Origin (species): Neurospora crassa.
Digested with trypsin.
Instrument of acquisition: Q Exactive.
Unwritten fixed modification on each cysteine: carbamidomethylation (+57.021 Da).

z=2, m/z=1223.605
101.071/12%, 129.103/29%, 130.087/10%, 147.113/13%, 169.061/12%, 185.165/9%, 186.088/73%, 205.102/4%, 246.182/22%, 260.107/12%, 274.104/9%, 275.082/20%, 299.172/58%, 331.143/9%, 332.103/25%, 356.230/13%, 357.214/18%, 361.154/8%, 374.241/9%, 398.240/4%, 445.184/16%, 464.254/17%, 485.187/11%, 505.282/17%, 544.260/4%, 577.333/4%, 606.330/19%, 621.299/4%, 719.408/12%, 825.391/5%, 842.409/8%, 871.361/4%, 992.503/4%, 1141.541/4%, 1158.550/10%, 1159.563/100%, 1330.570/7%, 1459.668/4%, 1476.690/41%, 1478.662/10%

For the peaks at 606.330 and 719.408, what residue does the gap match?
The residue matching the gap of 113.078 is leucine or isoleucine (L/I), residue mass 113.084.

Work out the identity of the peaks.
[(147.113, "y1 +K"), (246.182, "y2 +V"), (374.241, "y3 +Q"), (505.282, "y4 +M"), (606.330, "y5 +T"), (719.408, "y6 +L"), (992.503, "y9 +SGE"), (1476.690, "y13"), (186.088, "b2 +GQ"), (299.172, "b3 +L"), (398.240, "b4 +V"), (129.103, "y1-H2O"), (130.087, "y1-NH3"), (356.230, "y3-H2O"), (357.214, "y3-NH3"), (1459.668, "y13-NH3"), (169.061, "b2-NH3"), (825.391, "b8-NH3"), (1141.541, "b21-H2O^2"), (260.107, "internal-MQ"), (274.104, "internal-ESG"), (275.082, "internal-NC"), (331.143, "internal-CGL"), (332.103, "internal-NCG"), (361.154, "internal-TMQ"), (445.184, "internal-NCGL"), (485.187, "internal-PEEE"), (101.071, "imm Q")]

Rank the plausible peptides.
GQLVNCGLKPEEESGELTMQVK (0.99)

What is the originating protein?
Branched-chain-amino-acid aminotransferase (ilv-6, Q7S699), residues 364 to 385.